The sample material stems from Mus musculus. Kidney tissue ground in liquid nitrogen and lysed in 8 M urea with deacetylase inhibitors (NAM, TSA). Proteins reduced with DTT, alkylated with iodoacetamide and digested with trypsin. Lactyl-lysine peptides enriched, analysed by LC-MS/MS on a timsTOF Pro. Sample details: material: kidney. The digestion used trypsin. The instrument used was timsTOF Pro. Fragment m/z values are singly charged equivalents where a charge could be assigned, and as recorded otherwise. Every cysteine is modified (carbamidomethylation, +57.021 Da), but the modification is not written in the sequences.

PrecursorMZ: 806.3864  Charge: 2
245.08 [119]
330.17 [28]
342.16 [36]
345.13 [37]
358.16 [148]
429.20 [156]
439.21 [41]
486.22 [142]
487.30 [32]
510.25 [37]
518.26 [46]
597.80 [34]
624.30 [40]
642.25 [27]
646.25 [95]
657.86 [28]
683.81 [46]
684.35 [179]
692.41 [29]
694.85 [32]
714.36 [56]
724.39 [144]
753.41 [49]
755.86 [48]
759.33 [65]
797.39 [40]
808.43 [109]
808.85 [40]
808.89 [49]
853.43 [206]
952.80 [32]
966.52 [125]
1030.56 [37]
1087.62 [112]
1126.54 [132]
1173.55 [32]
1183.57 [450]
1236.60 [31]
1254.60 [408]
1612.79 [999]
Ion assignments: b(2) = 245.08, a(3) = 330.17, b(3) = 358.16, b(4) = 429.20, y(3) = 439.21, b(5) = 486.22, y(4) = 510.25, b(6) = 646.25, y(11) 2+ = 684.35, y(5) = 724.39, b(7) = 759.33, y(6) = 853.43, y(7) = 966.52, y(8) = 1126.54, b(10) = 1173.55, y(9) = 1183.57, y(10)-H2O = 1236.60, y(10) = 1254.60
Sequence: DEIAGCIEK(hib)AYEK 90%
Mods: hydroxyisobutyrylation on K9 | Molecular formula: C69H110N16O26S | Calculated mass: 1610.7498 Da | Share of listed intensity explained: 56% | Bonds covered: 9 of 12 | Source protein: 26S proteasome non-ATPase regulatory subunit 8 (Psmd8, Q9CX56)